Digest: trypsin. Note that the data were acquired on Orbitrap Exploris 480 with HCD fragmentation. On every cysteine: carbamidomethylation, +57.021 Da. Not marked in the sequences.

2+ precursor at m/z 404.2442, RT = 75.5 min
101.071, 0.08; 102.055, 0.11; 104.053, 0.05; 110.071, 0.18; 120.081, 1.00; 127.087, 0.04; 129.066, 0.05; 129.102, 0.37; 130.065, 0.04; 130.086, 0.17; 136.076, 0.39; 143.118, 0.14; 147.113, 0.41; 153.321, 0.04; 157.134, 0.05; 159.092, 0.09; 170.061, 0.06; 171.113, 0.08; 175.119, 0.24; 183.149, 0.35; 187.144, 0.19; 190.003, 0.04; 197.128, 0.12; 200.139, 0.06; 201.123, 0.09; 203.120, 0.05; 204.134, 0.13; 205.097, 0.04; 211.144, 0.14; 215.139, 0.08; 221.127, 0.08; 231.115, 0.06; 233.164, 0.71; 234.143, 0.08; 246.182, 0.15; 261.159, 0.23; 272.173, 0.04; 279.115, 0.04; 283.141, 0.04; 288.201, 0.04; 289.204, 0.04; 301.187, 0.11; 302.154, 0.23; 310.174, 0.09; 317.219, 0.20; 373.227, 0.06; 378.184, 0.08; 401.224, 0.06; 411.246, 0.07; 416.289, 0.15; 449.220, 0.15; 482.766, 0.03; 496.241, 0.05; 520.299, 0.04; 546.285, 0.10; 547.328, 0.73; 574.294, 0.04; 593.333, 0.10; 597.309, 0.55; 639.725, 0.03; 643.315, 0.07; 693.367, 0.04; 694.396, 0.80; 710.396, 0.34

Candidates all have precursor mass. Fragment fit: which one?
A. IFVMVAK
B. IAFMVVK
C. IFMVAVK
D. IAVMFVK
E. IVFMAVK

Answer: C

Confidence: 99%
Fragment ions:
120.08,F immonium
694.40,y6
547.33,y5
233.16,a2
147.11,y1
129.10,y1-H2O
261.16,b2
302.15,internal MVA
317.22,y3
130.09,y1-NH3
246.18,y2
416.29,y4
449.22,internal FMVA
143.12,internal VA-CO
171.11,internal VA
378.18,internal FMV
231.12,internal MV
401.22,internal MVAV
203.12,internal MV-CO
104.05,M immonium
279.12,internal FM